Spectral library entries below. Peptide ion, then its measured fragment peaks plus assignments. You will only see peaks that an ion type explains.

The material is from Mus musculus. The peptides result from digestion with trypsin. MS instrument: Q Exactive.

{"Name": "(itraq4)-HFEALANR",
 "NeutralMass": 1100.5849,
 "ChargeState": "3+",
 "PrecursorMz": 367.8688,
 "mz": [102.055,110.071,112.087,120.081,141.588,145.108,157.134,158.093,175.119,185.129,186.087,215.123,249.123,254.173,272.135,277.118,279.644,282.168,289.162,306.159,343.172,360.199,429.237,456.256,473.283,530.286,544.321,558.280,629.320,655.353],
 "y": [18,11,7,100,4,28,14,25,68,9,7,4,3,8,28,4,10,45,17,13,16,76,12,5,27,4,18,18,4,3],
 "ann": ["immonium E","immonium H","immonium R-NH3","immonium F","b1++","cleaved tag","int(AL-CO)","y1-NH3","y1","int(AL)","int(AN)","b2++","int(FE-CO)","a1","y2-NH3","int(FE)","b3++","b1","y2","b4-H2O++","y3-NH3","y3","b2","y4-NH3","y4","a3","y5","b3","b4","y6-H2O"]}
Match probability: 0.99